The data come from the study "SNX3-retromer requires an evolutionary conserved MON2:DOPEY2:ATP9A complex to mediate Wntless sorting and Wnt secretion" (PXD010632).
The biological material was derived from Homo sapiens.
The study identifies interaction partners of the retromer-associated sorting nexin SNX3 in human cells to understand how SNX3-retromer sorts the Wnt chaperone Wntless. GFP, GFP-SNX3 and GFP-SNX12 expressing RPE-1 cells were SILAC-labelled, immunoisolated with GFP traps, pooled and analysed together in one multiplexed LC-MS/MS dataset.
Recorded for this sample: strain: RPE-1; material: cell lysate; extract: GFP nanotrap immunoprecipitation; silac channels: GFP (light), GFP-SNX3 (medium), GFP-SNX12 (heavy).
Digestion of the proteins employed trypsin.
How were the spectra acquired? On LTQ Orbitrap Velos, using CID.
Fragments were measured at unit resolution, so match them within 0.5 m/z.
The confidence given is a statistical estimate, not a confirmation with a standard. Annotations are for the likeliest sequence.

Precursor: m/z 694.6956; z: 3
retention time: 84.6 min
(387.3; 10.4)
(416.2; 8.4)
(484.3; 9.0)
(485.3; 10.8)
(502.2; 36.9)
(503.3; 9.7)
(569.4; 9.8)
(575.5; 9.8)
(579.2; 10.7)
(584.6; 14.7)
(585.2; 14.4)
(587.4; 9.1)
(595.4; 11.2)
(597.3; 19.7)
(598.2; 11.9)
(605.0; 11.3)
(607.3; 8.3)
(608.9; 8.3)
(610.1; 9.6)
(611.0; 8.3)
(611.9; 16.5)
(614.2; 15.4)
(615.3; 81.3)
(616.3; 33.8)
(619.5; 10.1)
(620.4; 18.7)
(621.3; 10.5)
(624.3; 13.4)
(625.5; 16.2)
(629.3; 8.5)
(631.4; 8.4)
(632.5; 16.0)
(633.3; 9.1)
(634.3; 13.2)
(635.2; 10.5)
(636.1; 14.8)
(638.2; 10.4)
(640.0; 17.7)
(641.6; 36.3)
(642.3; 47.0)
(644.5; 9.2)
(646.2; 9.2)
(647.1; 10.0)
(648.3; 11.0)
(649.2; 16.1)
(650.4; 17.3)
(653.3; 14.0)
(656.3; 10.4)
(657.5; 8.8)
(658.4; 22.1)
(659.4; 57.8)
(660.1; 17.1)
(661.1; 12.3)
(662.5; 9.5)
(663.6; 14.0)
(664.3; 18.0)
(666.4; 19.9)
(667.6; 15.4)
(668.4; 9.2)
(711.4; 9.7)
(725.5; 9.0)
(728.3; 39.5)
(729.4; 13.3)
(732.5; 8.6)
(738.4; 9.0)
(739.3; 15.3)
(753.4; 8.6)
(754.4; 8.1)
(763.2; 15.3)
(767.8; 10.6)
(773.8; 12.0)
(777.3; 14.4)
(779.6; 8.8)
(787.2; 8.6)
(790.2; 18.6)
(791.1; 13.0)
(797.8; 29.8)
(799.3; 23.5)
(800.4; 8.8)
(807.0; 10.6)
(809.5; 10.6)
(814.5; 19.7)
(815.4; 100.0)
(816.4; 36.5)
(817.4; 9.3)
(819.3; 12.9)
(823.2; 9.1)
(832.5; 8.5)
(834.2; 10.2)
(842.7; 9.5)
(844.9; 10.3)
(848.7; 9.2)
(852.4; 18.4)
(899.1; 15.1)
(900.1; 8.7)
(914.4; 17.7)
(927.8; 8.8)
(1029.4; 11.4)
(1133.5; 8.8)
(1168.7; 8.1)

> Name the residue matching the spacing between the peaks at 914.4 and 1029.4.
Subtraction gives 115.0, which matches the residue mass of aspartate (D) (115.0).

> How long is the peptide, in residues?
Its length is 20 residues.

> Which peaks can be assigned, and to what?
  815.4 y7
  615.3 y5
  728.3 y6
  502.2 y4
  816.4 y7 iso1
  616.3 y5 iso1
  597.3 y5-H2O
  852.4 b8
  914.4 y8
  739.3 b7
  899.1 b18^2
  729.4 y6 iso1
  634.3 b13^2
  1029.4 y9
  387.3 y3
  503.3 y4 iso1
  587.4 y11^2

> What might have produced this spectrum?
#1 VGK(+8)ETSELGGSDVSILDTTR(+10) (confidence 0.99)

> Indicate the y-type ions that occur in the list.
y3, y4, y5, y6, y7, y8, y9 and y11.

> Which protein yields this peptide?
E3 ubiquitin-protein ligase RNF213 (RNF213, Q63HN8), residues 3515 to 3534.

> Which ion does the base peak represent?
Ion y7 is the peak at m/z 815.4: the last 7 residues (SILDTTR), charge 1+.

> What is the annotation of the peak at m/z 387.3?
m/z 387.3: y3, the last 3 residues (TTR), charge 1+.